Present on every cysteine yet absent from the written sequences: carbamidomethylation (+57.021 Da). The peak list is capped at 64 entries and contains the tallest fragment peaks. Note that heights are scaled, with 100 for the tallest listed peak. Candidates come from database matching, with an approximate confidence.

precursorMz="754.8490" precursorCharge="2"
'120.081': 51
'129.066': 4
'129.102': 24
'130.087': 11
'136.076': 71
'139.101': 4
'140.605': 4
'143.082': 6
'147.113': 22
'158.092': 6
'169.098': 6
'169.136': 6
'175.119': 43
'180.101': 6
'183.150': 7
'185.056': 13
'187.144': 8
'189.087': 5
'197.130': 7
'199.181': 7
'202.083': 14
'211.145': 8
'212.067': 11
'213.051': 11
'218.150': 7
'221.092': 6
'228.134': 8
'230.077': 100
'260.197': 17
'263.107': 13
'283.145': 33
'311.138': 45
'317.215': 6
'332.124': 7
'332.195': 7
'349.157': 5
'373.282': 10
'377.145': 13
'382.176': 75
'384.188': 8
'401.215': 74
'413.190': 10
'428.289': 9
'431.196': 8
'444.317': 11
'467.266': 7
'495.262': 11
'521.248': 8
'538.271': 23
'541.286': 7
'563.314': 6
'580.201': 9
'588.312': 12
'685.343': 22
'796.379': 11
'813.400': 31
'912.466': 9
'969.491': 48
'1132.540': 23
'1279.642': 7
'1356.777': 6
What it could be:
1. DNFYGVQFHPER (high, 99%)
Mods: none; Calculated mass: 1507.6844 Da; Mass error: -0.6 ppm; Share of listed intensity explained: 62%; Backbone bonds with an ion: 9 of 11; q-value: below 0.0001; Species: Proteus mirabilis
Fragment annotation:
y1	175.119
y3	401.215
y4	538.271
y5	685.343
y6	813.400
y7	912.466
y8	969.491
b2	230.077
b3	377.145
y1-17	158.092
y3-17	384.188
y4-17	521.248
y6-17	796.379
b2-18	212.067
b2-17	213.051
b5-17	580.201
a2	202.083
int YG	221.092
int VQ	228.134
int FY-28	283.145
int FY	311.138
int QFH	413.190
immonium F	120.081
immonium Y	136.076

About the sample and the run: The study's record names Candida albicans and Proteus mirabilis HI4320. Sample conditions: strain: HI4320; medium: KBM cell culture medium; treatment: none (unconditioned medium); time: 5 h. Proteins were cut into peptides with trypsin. Which instrument? Q Exactive HF.